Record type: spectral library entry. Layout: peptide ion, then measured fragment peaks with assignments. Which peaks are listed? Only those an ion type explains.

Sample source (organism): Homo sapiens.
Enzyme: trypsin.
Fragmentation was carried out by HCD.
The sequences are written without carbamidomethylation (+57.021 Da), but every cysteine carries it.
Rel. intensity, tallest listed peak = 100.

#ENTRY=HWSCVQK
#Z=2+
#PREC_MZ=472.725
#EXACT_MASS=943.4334
m/z;Int. (%);ion
101.072;12;imm(Q)
110.072;100;imm(H)
129.102;53;y1-H2O
130.086;19;y1-NH3
133.043;3;imm(C(cam))
147.113;26;y1
159.092;5;imm(W)
228.133;2;internal VQ
248.069;3;internal SC
257.160;10;y2-H2O
258.145;16;y2-NH3
275.171;10;y2
286.107;7;b4²⁺
296.150;29;a2
324.146;37;b2
347.139;1;internal SCV
374.240;5;y3
411.176;5;b3
416.139;2;internal WSC-H2O
434.149;5;internal WSC
463.717;3;precursor-H2O²⁺
464.212;15;precursor-NH3²⁺
533.219;2;internal WSCV
534.265;2;y4
543.211;3;a4
553.198;2;b4-H2O
571.209;18;b4
621.305;29;y5
642.283;10;a5
670.277;15;b5
798.333;10;b6
807.383;41;y6
//
Assignment confidence: 0.99

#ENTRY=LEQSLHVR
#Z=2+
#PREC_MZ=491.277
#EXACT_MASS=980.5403
m/z;Int. (%);ion
110.072;3;imm(H)
175.119;15;y1
198.087;2;internal QS-H2O
215.139;48;a2
216.097;2;internal QS
237.134;1;internal HV
240.098;4;internal EQ-H2O
243.134;27;b2
258.108;3;internal EQ
274.187;15;y2
306.184;2;y5²⁺
338.182;2;internal SLH
361.208;26;y6-H2O²⁺
361.701;32;y6-NH3²⁺
370.214;12;y6²⁺
371.190;5;b3
394.219;2;y3-NH3
411.246;27;y3
425.729;28;y7-H2O²⁺
434.735;12;y7²⁺
440.215;3;b4-H2O
458.223;2;b4
482.271;2;precursor-H2O²⁺
482.766;2;precursor-NH3²⁺
524.330;18;y4
593.353;2;y5-H2O
594.336;2;y5-NH3
611.362;64;y5
680.372;2;a6
708.367;3;b6
721.409;8;y6-H2O
722.394;18;y6-NH3
739.420;100;y6
807.438;2;b7
850.452;5;y7-H2O
851.439;5;y7-NH3
868.462;30;y7
//
Assignment confidence: 0.99

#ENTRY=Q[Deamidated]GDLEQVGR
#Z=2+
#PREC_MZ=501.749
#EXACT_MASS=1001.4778
m/z;Int. (%);ion
158.094;4;y1-NH3
159.078;3;a2
169.062;12;b2-H2O
175.120;11;y1
187.073;2;b2
201.125;10;internal DL-CO
215.115;5;y2-NH3
215.140;3;internal LE-CO
229.120;4;internal DL
232.142;67;y2
240.099;5;internal EQ-H2O
243.136;10;internal LE
258.110;4;internal EQ
284.089;25;b3-H2O
286.145;2;y5-NH3²⁺
302.101;13;b3
314.184;3;y3-NH3
331.211;45;y3
342.201;1;y6-H2O²⁺
342.691;1;y6-NH3²⁺
351.205;2;y6²⁺
358.164;3;internal DLE
371.195;4;internal LEQ
397.174;19;b4-H2O
441.261;10;y4-H2O
442.244;16;y4-NH3
459.271;95;y4
526.219;17;b5-H2O
570.304;20;y5-H2O
588.314;100;y5
654.281;3;b6-H2O
701.400;31;y6
753.349;1;b7-H2O
816.427;22;y7
873.450;15;y8
//
Assignment confidence: 0.99